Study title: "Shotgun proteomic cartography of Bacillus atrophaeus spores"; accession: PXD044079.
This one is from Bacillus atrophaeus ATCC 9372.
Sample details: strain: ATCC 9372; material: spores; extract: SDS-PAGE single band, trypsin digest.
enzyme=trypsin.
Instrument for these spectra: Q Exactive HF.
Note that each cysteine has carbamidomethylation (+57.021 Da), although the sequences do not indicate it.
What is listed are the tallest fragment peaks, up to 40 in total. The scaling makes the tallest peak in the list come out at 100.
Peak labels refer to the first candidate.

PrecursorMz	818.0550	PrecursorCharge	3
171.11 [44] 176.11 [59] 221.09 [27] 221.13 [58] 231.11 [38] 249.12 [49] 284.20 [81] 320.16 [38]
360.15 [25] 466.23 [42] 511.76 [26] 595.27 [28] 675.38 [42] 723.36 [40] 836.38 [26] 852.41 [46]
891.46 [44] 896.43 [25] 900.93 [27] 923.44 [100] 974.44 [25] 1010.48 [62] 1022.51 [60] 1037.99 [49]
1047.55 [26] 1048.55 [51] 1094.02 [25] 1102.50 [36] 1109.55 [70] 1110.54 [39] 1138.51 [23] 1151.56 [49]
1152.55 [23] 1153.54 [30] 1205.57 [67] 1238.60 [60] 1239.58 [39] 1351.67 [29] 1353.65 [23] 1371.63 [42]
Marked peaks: 466.23 is y4+ | 595.27 is y5+ +E | 723.36 is y6+ +K | 852.41 is y7+ +E | 923.44 is y8+ +A | 1022.51 is y9+ +V | 511.76 is y9++ | 1151.56 is y10+ +E | 1371.63 is y12+ +GY | 836.38 is y14++ +NW | 1037.99 is y18++ | 1102.50 is y19++ +E | 249.12 is b2+ +FT | 1153.54 is b20++ | 1353.65 is y12-H2O+ | 1094.02 is y19-NH3++ | 231.11 is b2-H2O+ | 360.15 is b3-H2O+ | 221.13 is a2+ | 171.11 is internal VA | 221.09 is internal GY
Rank 1: FTEGAFKNWGYEVAEKEFGDK
Confidence: near certain, 99%
Calculated mass: 2451.1383 Da
Explained intensity: 51%
Source protein: Isocitrate dehydrogenase [NADP] (BATR1942_12350, A0ABM5M049)
Taxon: Bacillus atrophaeus
Neutral mass: 2451.143 Da